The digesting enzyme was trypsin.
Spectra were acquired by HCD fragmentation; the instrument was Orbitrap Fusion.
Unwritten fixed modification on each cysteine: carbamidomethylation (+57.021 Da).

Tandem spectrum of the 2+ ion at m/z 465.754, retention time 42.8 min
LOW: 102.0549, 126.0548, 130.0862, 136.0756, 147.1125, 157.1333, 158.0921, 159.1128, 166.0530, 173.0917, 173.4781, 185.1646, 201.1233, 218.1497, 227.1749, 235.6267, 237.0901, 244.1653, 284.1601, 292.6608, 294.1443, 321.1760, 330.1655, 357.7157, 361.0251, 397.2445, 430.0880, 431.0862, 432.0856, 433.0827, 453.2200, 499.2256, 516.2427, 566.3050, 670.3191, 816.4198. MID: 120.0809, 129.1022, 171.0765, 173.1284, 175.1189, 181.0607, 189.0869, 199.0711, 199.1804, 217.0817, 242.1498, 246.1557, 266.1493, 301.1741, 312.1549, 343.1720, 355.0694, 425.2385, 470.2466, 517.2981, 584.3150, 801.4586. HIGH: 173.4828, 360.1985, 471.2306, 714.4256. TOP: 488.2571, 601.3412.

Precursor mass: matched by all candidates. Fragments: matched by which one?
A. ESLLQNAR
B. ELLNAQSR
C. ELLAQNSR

Answer: A

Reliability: high
Fragment annotation:
175.12: y1
246.16: y2
360.20: y3
488.26: y4
601.34: y5
301.17: y5²⁺
714.43: y6
357.72: y6²⁺
801.46: y7
217.08: b2
330.17: b3
158.09: y1-NH3
343.17: y3-NH3
470.25: y4-H2O
471.23: y4-NH3
584.32: y5-NH3
292.66: y5-NH3²⁺
199.07: b2-H2O
312.15: b3-H2O
425.24: b4-H2O
102.05: a1
189.09: a2
173.13: SL-CO internal
199.18: LL-CO internal
201.12: SL internal
227.17: LL internal
242.15: LQ internal